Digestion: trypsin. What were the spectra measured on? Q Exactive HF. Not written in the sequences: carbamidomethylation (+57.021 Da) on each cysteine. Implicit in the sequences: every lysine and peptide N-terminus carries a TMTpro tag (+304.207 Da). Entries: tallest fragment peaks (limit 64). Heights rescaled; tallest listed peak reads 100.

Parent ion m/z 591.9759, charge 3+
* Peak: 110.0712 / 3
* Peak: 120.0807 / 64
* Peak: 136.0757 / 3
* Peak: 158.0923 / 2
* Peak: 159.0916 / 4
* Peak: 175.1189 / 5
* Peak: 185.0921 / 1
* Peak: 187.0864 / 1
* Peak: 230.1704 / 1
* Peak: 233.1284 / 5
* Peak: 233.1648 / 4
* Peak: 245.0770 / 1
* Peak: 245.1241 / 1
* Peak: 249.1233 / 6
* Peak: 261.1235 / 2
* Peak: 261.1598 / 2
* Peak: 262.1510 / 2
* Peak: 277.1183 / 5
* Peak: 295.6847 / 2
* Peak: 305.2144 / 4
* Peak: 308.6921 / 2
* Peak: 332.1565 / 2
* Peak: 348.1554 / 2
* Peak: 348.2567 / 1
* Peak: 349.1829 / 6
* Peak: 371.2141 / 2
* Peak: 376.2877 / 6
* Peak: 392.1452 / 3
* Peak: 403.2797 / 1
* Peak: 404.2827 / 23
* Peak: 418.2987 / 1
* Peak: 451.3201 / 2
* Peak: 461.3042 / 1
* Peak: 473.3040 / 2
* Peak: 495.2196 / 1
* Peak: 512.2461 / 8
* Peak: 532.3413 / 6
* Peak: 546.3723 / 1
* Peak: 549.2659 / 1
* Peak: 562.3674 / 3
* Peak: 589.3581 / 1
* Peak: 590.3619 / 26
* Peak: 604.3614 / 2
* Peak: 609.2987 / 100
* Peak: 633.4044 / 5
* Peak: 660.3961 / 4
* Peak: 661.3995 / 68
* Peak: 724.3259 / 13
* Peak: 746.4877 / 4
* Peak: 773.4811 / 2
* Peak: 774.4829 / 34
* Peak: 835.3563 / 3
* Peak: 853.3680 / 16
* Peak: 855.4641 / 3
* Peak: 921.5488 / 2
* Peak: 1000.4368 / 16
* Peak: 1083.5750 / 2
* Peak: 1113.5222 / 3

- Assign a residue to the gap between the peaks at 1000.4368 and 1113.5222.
  For a gap of 113.0854, the match is leucine or isoleucine (L/I), with residue mass 113.0841.

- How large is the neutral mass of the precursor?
  Subtract 1.00728 from the m/z and multiply the result by 3: 1772.906 Da.

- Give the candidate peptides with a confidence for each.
  - VWALFEDPYSSR [99%]

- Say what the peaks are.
  imm F at 120.0807, imm Y at 136.0757, y1-NH3 at 158.0923, imm W at 159.0916, y1 at 175.1189, internal PY-CO at 233.1284, internal LF-CO at 233.1648, internal ED at 245.0770, y2-NH3 at 245.1241, internal FE-CO at 249.1233, internal PY at 261.1235, internal LF at 261.1598, y2 at 262.1510, internal FE at 277.1183, intact tag at 305.2144, y3-NH3 at 332.1565, internal PYS at 348.1554, y3 at 349.1829, a1 at 376.2877, internal FED at 392.1452, b1 at 404.2827, y4-NH3 at 495.2196, y4 at 512.2461, a2 at 562.3674, b2 at 590.3619, y5 at 609.2987, a3 at 633.4044, b3 at 661.3995, y6 at 724.3259, a4 at 746.4877, b4 at 774.4829, y7-H2O at 835.3563, y7 at 853.3680, b5 at 921.5488, y8 at 1000.4368, y9 at 1113.5222

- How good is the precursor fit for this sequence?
  Calculation gives m/z 591.9759, hence an error of 0.0 ppm.

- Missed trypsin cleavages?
  Missed cleavages: none.